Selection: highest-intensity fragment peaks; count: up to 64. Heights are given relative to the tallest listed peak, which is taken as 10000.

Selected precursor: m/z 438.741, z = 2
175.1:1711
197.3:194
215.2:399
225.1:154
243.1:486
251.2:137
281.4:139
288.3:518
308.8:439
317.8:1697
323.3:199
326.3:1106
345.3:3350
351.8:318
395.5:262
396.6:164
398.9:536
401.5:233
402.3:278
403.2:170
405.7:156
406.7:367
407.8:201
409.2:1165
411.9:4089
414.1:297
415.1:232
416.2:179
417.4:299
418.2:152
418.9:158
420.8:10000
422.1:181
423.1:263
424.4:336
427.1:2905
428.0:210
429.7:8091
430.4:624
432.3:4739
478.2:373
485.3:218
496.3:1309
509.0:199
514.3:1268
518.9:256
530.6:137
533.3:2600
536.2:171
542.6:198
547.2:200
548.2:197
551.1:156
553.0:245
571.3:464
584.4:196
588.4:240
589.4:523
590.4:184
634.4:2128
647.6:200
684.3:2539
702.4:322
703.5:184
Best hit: EITTSGLR - 99%
Chemical formula: C36H65N11O14
Calculated monoisotopic mass: 875.4712 Da
Cleavages seen: 6 of 7
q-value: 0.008
Source protein: NADH dehydrogenase [ubiquinone] flavoprotein 1, mitochondrial (CGI_10024081, K1QFP5)
Protein positions: 82-89
Species: Magallana gigas
Measured neutral mass: 875.467 Da
Order not shown by the fragments: E1-I2
Peak labels:
175.1:1711 y1
197.3:194 ?
215.2:399 a2
225.1:154 ?
243.1:486 b2
251.2:137 ?
281.4:139 ?
288.3:518 y2
308.8:439 ?
317.8:1697 y6++
323.3:199 ?
326.3:1106 b3-H2O
345.3:3350 y3
351.8:318 ?
395.5:262 ?
396.6:164 ?
398.9:536 ?
401.5:233 ?
402.3:278 ?
403.2:170 ?
405.7:156 ?
406.7:367 ?
407.8:201 ?
409.2:1165 ?
411.9:4089 ?
414.1:297 ?
415.1:232 ?
416.2:179 ?
417.4:299 ?
418.2:152 ?
418.9:158 ?
420.8:10000 ?
422.1:181 ?
423.1:263 ?
424.4:336 ?
427.1:2905 ?
428.0:210 ?
429.7:8091 prec-H2O++
430.4:624 ?
432.3:4739 y4
478.2:373 ?
485.3:218 ?
496.3:1309 ?
509.0:199 ?
514.3:1268 b5-H2O
518.9:256 ?
530.6:137 ?
533.3:2600 y5
536.2:171 ?
542.6:198 ?
547.2:200 ?
548.2:197 ?
551.1:156 ?
553.0:245 ?
571.3:464 b6-H2O
584.4:196 ?
588.4:240 ?
589.4:523 b6
590.4:184 b6 M+1
634.4:2128 y6
647.6:200 ?
684.3:2539 ?
702.4:322 b7
703.5:184 b7 M+1

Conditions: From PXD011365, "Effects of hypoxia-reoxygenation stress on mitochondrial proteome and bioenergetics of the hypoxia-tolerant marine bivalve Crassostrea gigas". The sample was taken from Magallana gigas. Digestion was done with trypsin. Fragmentation = CID. Fragment masses are of low resolution, good to about 0.5 m/z.